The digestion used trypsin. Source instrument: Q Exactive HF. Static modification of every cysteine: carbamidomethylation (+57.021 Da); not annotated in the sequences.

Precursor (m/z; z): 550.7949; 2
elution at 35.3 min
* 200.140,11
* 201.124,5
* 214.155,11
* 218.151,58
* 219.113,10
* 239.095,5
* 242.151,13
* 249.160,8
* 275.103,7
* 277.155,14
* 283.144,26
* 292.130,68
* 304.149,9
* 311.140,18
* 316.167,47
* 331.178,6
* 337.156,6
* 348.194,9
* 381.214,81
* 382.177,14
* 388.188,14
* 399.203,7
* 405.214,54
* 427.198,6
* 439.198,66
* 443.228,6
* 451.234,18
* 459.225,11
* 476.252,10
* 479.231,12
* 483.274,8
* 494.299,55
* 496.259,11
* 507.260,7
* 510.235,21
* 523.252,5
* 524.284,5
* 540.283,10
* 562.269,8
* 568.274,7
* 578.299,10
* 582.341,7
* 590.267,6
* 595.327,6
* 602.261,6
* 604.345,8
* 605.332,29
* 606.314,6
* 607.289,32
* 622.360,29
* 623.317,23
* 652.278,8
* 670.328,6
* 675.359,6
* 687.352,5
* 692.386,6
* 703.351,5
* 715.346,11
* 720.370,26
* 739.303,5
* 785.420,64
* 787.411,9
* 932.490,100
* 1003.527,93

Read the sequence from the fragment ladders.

The precursor appears at m/z 550.7949 with charge 2+; its neutral mass is 1099.575 Da.

y ladder from the C-terminus, baseline water + proton = 19.018:
y2 218.151: +199.133 = possibly A + K
y3 381.214: +163.063 = Y
y4 494.299: +113.085 = L/I
y5 622.360: +128.061 = Q
y6 785.420: +163.060 = Y
y7 932.490: +147.070 = F
y8 1003.527: +71.037 = A
MH+ exceeds the last y ion by 97.06, corresponding to P

Here is the b series, read from the N-terminus and starting from a proton (1.007):
b 316.167: +315.160 = an open gap
b 479.231: +163.064 = Y
b 607.289: +128.058 = Q
b 720.370: +113.081 = L/I
From the end of the b ladder to the whole peptide (MH+, less water): 362.20 = an open gap

From these steps alone: PAFYQLY{199.133}. Leu and Ile weigh the same, so both are written L.

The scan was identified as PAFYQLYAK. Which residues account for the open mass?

199.133: AK, 199.132 by calculation
Its calculated mass is 1099.570 Da, and the precursor gives 1099.575.

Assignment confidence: 99%
What each peak is: {"y_2-H2O": 200.140, "y_2-NH3": 201.124, "internal QL-CO": 214.155, "y_2": 218.151, "internal AF": 219.113, "internal QL": 242.151, "internal LY-CO": 249.160, "internal LY": 277.155, "internal FY-CO": 283.144, "internal YQ": 292.130, "internal FY": 311.140, "b_3": 316.167, "internal LYA": 348.194, "y_3": 381.214, "internal AFY": 382.177, "internal YQL": 405.214, "internal FYQ": 439.198, "a_4": 451.234, "internal QLYA": 476.252, "b_4": 479.231, "y_4": 494.299, "internal AFYQ": 510.235, "internal YQLY": 568.274, "b_5-NH3": 590.267, "y_5-NH3": 605.332, "b_5": 607.289, "y_5": 622.360, "b_6-NH3": 703.351, "b_6": 720.370, "y_6": 785.420, "y_7": 932.490, "y_8": 1003.527}